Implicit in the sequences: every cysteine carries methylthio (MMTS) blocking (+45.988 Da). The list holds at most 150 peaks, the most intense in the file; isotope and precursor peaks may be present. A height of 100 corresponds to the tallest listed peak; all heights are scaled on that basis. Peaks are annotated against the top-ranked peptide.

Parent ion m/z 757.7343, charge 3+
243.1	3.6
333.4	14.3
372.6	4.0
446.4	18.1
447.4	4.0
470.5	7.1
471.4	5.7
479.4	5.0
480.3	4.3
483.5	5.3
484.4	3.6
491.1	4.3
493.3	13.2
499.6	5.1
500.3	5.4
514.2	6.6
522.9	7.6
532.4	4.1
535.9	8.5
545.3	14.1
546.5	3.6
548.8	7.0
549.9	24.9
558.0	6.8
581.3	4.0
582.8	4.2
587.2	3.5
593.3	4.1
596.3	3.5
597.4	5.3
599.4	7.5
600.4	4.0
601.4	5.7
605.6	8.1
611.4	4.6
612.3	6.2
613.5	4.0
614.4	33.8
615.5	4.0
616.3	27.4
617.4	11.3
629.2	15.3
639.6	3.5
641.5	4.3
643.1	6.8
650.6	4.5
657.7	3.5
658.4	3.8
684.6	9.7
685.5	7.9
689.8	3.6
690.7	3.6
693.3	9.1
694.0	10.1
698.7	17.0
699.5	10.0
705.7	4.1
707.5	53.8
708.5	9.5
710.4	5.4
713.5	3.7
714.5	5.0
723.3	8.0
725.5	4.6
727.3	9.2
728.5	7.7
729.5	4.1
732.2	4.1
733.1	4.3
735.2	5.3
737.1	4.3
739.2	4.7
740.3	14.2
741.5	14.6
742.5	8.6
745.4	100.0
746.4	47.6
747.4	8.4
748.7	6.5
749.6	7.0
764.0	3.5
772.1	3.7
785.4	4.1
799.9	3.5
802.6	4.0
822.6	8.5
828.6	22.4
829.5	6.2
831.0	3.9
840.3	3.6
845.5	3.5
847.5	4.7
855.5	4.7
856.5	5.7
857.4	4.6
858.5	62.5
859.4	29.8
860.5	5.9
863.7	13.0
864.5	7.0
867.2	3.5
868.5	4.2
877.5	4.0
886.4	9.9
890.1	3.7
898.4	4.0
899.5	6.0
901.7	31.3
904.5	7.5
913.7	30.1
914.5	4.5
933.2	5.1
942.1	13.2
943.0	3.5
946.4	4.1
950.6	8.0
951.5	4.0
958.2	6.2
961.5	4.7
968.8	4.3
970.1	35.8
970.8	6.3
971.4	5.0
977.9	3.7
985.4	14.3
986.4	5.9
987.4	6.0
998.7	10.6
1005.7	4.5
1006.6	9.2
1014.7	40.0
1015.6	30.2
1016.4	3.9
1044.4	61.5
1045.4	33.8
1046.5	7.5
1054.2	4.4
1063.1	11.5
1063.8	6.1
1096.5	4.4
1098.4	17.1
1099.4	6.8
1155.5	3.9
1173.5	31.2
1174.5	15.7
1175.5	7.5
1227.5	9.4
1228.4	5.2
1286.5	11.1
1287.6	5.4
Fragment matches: y3 +GEK (333.4), y4 +I (446.4), y5 +V (545.3), y6 +A (616.3), y7 +E (745.4), y8 +I (858.5), y9 +W (1044.4), y10 +E (1173.5), y11 +I (1286.5), y12(2+) +V (693.3), y17(2+) (1014.7), b2 +NK (243.1), b4 +EQ (500.3), b5 +E (629.2), b8 +KEV (985.4), b8(2+) (493.3), b9 +I (1098.4), b9(2+) (549.9), b10 +E (1227.5), b10(2+) (614.4), b11(2+) +W (707.5), b13(2+) +IE (828.6), b14(2+) +A (863.7), b15(2+) +V (913.7), b16(2+) +I (970.1), b17(2+) +G (998.7), b18(2+) +E (1063.1), y7-H2O (727.3), b6-NH3 (740.3), b7 or y15(2+) (886.4), y4 isotope (447.4), y5 isotope (546.5), y6 isotope (617.4), y7 isotope (746.4), y8 isotope (859.4), b8 isotope (986.4), y9 isotope (1045.4), b9 isotope (1099.4), y10 isotope (1174.5), b10 isotope (1228.4), y11 isotope (1287.6)
Putative peptide: NKEQEKEVIEWIEAVIGEK
Conf.: near certain
Modified residues: none | Theoretical neutral mass: 2270.1794 Da | Mass error: +0.7 ppm | Matched intensity: 58% | Bonds covered: 15 of 18 | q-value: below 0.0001 | Protein match: Calponin-homology (CH) domain-containing protein (BEMITA_LOCUS2284, A0A9P0A3S2) | Location: 3-21 | Precursor neutral mass: 2270.181 Da | Order not shown by the fragments: N1-K2, E3-Q4, K6-E7

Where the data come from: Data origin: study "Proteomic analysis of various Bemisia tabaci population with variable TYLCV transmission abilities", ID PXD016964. Species of origin: Bemisia tabaci. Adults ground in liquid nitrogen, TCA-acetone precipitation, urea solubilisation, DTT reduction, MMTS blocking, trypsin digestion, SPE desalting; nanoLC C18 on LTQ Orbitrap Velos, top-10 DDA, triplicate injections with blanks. Experimental condition: material: whole adult insects; medium: cotton seedlings. Proteins were digested with trypsin. Note that the instrument was LTQ Orbitrap Velos. Low-resolution MS/MS; allow 0.5 m/z on fragment masses.